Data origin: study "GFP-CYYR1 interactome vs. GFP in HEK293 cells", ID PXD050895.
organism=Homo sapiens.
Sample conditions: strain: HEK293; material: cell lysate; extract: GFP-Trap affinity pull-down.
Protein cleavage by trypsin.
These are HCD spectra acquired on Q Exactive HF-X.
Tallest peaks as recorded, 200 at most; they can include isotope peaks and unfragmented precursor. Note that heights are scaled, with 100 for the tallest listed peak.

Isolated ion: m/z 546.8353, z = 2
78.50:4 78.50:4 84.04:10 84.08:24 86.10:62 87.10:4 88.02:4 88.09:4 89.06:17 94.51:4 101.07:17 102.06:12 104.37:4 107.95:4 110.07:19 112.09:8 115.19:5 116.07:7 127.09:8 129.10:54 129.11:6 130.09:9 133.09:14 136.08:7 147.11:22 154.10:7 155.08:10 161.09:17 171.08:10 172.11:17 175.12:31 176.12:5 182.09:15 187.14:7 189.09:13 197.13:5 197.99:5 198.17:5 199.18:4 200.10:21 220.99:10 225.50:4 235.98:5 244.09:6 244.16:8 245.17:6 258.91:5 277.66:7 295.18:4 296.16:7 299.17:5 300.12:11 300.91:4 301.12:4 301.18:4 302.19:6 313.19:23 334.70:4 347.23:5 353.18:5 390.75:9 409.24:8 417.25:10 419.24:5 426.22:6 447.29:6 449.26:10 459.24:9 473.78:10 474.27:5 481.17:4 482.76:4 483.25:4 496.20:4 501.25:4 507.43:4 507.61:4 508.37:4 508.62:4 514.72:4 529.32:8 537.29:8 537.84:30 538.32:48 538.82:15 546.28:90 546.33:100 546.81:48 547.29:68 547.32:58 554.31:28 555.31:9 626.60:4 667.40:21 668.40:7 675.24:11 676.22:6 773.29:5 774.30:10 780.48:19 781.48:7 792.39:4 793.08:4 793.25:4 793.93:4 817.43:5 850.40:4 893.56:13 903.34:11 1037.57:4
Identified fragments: 86.10: Imm-L/I, 129.10: y(1)-H2O, 538.32: precursor-NH3++, 537.84: precursor-H2O++, 554.31: y(4), 84.08: Imm-K-NH3, 313.19: b(3), 147.11: y(1), 200.10: b(2), 667.40: y(5), 110.07: Imm-H, 780.48: y(6), 172.11: a(2), 101.07: a(1), 182.09: b(2)-H2O, 893.56: y(7), 84.04: Imm-Q-NH3, 417.25: y(3), 473.78: b(8)++, 390.75: y(6)++, 555.31: y(4) isotope, 130.09: y(1)-NH3, 112.09: Imm-R-NH3, 409.24: b(4)-NH3, 537.29: y(4)-NH3, 781.48: y(6) isotope, 277.66: y(4)++, 296.16: b(3)-NH3, 668.40: y(5) isotope, 447.29: y(7)++, 129.11: Imm-R, 295.18: b(3)-H2O, 87.10: Imm-L/I isotope
Assignment: QALLIHNRK
Confidence: high, 99%
Lower-ranked matches: n/a
Modified residues: none | Elemental formula: C48H85N17O12 | Theoretical neutral mass: 1091.6564 Da | Matched intensity: 40% | Cleavages seen: 6 of 8 | Residues whose order the peaks leave open: Q1-A2, N7-R8